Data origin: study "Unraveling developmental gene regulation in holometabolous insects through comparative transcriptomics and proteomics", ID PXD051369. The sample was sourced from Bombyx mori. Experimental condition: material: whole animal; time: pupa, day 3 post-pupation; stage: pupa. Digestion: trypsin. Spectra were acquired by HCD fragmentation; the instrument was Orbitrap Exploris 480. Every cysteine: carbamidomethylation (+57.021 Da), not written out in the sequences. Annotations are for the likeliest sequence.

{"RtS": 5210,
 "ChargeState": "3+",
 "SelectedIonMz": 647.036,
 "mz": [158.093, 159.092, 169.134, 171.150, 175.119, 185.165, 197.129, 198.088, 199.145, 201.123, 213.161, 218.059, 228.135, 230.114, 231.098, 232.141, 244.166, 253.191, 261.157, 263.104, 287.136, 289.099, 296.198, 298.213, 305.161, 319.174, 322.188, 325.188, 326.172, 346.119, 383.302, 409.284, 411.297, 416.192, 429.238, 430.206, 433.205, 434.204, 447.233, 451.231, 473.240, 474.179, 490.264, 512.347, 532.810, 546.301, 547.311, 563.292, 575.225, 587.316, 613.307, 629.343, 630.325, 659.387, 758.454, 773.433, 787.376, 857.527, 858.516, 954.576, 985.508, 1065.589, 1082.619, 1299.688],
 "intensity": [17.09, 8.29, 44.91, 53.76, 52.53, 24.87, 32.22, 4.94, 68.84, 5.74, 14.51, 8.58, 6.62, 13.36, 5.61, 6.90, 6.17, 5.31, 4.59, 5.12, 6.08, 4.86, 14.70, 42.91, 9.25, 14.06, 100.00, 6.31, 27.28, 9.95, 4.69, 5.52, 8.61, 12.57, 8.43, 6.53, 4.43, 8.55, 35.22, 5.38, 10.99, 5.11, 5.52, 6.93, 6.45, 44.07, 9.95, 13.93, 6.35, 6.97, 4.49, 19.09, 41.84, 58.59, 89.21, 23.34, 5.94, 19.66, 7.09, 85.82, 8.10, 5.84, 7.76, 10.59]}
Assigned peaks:
y1 175.119
y2 232.141
y3 319.174
y4 447.233
y5 546.301
y6 659.387
y7 758.454
y8 857.527
y9 954.576
y12 1299.688
b2 199.145
b3 298.213
b4 411.297
b5 512.347
b9 985.508
y1-NH3 158.093
y4-NH3 430.206
y10-H2O²⁺ 532.810
a2 171.150
a4 383.302
internal PV-CO 169.134
internal VI-CO 185.165
internal PV 197.129
internal VI 213.161
internal GC 218.059
internal VQ 228.135
internal TQ 230.114
internal TQG 287.136
internal CQ 289.099
internal PVV 296.198
internal QPV 325.188
internal QGC 346.119
internal PVVL 409.284
internal QGCQ 474.179
Candidate: VVVITQGCQPVVLVQSGR (90%)
Formula: C84H147N25O25S; Calculated monoisotopic mass: 1938.0721 Da; Bond coverage: 14 of 17; Protein match: Adenosine kinase (692855, Q2F635); Location: 264-281; Measured neutral mass: 1938.086 Da